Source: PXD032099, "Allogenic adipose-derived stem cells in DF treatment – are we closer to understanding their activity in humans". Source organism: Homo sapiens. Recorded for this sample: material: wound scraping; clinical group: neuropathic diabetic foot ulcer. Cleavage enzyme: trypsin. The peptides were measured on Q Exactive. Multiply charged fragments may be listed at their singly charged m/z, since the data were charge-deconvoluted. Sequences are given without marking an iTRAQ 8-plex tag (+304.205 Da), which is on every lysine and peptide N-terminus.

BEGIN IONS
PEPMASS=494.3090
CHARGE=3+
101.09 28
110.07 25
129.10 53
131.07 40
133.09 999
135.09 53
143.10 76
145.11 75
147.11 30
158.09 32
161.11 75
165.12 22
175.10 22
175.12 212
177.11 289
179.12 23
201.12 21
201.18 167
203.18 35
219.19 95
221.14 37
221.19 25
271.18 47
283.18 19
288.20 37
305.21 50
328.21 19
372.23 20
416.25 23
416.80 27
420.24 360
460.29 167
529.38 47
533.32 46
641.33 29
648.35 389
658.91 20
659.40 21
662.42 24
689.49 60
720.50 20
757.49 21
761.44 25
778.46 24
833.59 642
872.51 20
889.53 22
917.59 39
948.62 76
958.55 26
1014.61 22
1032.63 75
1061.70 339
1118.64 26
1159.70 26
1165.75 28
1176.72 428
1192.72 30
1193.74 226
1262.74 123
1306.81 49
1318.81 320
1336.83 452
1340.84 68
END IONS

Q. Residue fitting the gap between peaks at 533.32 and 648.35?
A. A difference of 115.03 is observed; it matches aspartate (D), residue mass 115.03.

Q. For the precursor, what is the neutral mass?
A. Taking the proton mass 1.00728 off the m/z and then multiplying by 3 gives 1479.905 Da.

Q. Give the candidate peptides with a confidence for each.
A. DIDIKIR (90%)

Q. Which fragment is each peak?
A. 158.09 -> y1-NH3 | 175.12 -> y1 | 271.18 -> y2-NH3 | 288.20 -> y2 | 305.21 -> whole tag | 420.24 -> b1 | 533.32 -> b2 | 648.35 -> b3 | 720.50 -> y3 | 761.44 -> b4 | 833.59 -> y4 | 948.62 -> y5 | 1061.70 -> y6 | 1165.75 -> a5 | 1193.74 -> b5

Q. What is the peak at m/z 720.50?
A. m/z 720.50 corresponds to y3, i.e. the last 3 residues (KIR), charge 1+.

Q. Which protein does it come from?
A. Fibrinogen alpha chain (FGA, P02671), residues 172 to 178.

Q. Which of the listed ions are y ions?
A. y1, y2, y3, y4, y5 and y6.

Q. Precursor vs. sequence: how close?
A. The calculated m/z equals 494.3151; accordingly, the error equals -12.3 ppm.